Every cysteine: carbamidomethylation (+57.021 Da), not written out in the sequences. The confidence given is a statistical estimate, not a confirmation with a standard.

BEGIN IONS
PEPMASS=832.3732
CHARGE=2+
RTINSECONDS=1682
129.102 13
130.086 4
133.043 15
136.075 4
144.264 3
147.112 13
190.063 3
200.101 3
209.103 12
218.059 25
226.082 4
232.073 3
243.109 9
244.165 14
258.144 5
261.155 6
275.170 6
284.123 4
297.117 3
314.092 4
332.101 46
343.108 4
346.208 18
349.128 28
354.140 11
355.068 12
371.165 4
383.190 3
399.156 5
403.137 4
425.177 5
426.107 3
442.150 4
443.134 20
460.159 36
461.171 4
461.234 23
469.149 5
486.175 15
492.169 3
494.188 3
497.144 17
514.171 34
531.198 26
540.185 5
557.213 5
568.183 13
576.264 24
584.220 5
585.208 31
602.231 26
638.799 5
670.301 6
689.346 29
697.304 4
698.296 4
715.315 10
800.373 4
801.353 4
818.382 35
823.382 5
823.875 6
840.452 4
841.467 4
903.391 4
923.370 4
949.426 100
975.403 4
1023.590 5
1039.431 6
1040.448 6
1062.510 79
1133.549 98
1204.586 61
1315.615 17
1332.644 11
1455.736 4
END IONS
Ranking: {"CGNQAAIMELDDAQK": "near certain, 99%"}
Modifications: only the fixed ones
Calculated mass: 1662.7342 Da
Precursor error: -1.4 ppm
Cleavages seen: 13 of 14
Protein: Serine/threonine-protein phosphatase (NEZAVI_LOCUS9671, A0A9P0HEN4)
Species: Nezara viridula
Precursor neutral mass: 1662.732 Da
Order taken from the database: C1-G2
Peaks accounted for: {"y1-H2O": 129.102, "y1-NH3": 130.086, "a1": 133.043, "y1": 147.112, "a2": 190.063, "int QA": 200.101, "b2": 218.059, "int NQ": 243.109, "y2-NH3": 258.144, "y2": 275.170, "b3-H2O": 314.092, "b3": 332.101, "y3": 346.208, "int GNQA": 371.165, "b4-H2O": 442.150, "b4-NH3": 443.134, "b4": 460.159, "y4": 461.234, "b5-NH3": 514.171, "b5": 531.198, "y5": 576.264, "b6-H2O": 584.220, "b6-NH3": 585.208, "b6": 602.231, "y6": 689.346, "b7-H2O": 697.304, "b7-NH3": 698.296, "b7": 715.315, "y7-H2O": 800.373, "y7-NH3": 801.353, "y7": 818.382, "y8": 949.426, "b9": 975.403, "y9": 1062.510, "y10": 1133.549, "y11": 1204.586, "y12-NH3": 1315.615, "y12": 1332.644}

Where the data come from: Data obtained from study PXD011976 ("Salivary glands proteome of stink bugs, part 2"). Sample source (organism): Nezara viridula. Sample details: material: salivary glands; sex and stage: mature female; extract: soluble protein extract, trypsin digest. The protein sample was treated with trypsin for digestion. Instrument = Q Exactive Plus.